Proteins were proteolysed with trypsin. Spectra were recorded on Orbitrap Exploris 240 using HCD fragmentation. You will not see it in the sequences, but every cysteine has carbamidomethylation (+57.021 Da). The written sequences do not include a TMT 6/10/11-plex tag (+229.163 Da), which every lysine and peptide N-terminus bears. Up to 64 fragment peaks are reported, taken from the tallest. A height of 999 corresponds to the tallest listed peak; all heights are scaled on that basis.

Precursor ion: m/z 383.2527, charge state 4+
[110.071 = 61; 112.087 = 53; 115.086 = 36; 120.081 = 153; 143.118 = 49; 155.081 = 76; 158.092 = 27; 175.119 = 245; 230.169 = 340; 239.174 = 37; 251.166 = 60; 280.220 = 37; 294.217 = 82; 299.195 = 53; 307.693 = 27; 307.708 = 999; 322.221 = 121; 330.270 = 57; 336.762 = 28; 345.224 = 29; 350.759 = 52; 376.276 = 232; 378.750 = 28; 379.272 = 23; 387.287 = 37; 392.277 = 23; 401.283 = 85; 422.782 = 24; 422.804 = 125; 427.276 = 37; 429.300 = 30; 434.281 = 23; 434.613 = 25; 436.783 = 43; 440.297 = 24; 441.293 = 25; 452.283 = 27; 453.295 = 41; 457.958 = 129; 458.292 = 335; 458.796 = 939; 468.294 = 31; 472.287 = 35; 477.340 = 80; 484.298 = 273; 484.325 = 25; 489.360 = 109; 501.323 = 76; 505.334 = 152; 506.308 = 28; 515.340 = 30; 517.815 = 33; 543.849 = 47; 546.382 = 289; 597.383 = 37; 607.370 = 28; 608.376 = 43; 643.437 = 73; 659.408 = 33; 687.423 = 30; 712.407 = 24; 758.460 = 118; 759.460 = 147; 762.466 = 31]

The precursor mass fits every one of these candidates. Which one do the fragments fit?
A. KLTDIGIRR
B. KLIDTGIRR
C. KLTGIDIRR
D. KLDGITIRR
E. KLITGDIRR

Option A, KLTDIGIRR. The counts of b and y ions that match are 11 for A, 8 for B, 6 for C, 6 for D and 5 for E.

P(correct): 0.99
Peaks accounted for:
y5++: 307.708
b4++: 458.796
tag ion: 230.169
y4-NH3: 484.298
y1: 175.119
b3++: 401.283
b1++: 294.217
y4: 501.323
y4++: 251.166
immonium R-NH3: 112.087
y5-NH3++: 299.195
b2++: 350.759
b6++: 543.849
y5-NH3: 597.383
y3-NH3: 427.276
y8++: 472.287
b5++: 515.340
precursor-H2O++++: 378.750
y1-NH3: 158.092
internal-IGIR: 440.297
y6-NH3: 712.407
b3-H2O++: 392.277